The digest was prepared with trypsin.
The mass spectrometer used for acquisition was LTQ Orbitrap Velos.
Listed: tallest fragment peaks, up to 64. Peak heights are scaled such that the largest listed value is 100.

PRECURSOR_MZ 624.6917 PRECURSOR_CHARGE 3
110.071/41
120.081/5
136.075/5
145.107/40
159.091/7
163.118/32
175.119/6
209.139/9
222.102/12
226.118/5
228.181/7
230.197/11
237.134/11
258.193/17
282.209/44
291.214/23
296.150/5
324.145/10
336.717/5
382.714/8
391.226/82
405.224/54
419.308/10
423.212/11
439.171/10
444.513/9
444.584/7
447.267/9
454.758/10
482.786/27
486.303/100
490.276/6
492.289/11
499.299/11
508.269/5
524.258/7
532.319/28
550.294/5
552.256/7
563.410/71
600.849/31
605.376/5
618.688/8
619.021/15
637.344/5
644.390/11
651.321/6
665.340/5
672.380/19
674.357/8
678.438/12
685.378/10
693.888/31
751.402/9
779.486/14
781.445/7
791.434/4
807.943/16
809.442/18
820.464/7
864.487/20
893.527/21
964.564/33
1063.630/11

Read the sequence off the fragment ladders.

For precursor m/z 624.6917 and charge 3+: neutral mass 1871.053 Da.

The y series goes from the C-terminus, and its starting value is water plus a proton (19.018):
y1 291.214: +272.196 = K(+144.10)
y2 563.410: +272.196 = K(+144.10)
y3 678.438: +115.028 = D
y4 779.486: +101.048 = T
y5 893.527: +114.041 = N
y6 964.564: +71.037 = A
y7 1063.630: +99.066 = V
Remaining mass between the last y ion and MH+: 808.43 = residues not identified by this step

From a start of one proton (1.007), the b ions read from the N-terminal end:
b1 258.193: +257.186 = L/I with the terminal +144.10
b3 486.303: +228.110 = a gap consistent with D + L/I, or E + V, or M + P
b4 672.380: +186.077 = W
b5 809.442: +137.062 = H

These singly charged ions give only part of the sequence: [+144.1021]-L<228.110>WHVANTDK[+144.1021]K[+144.1021]. Leu and Ile weigh the same, so both are written L.

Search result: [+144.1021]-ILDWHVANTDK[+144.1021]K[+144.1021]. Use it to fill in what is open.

Gap 228.110 -> LD (228.111)
Total: 1871.063 Da calculated, 1871.053 Da from the precursor.

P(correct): 0.99
Labelled peaks:
486.303: b3
563.410: y2
405.224: b5^2
282.209: y2^2
110.071: H immonium
145.107: cleaved tag
964.564: y6
600.849: y8^2
693.888: y9^2
532.319: y7^2
482.786: y6^2
291.214: y1
893.527: y5
672.380: b4
809.442: b5
258.193: b1
807.943: y11^2
619.021: precursor-NH3^3
779.486: y4
678.438: y3
230.197: a1
237.134: int. HV
1063.630: y7
644.390: a4
423.212: int. WHV
685.378: y9-NH3^2
454.758: b6^2
324.145: int. WH
439.171: int. DWH
751.402: y10^2
447.267: y5^2
209.139: int. HV-CO
618.688: precursor-H2O^3
552.256: int. LDWH
781.445: a5
159.091: W immonium
490.276: b7^2
296.150: int. WH-CO
791.434: b11^2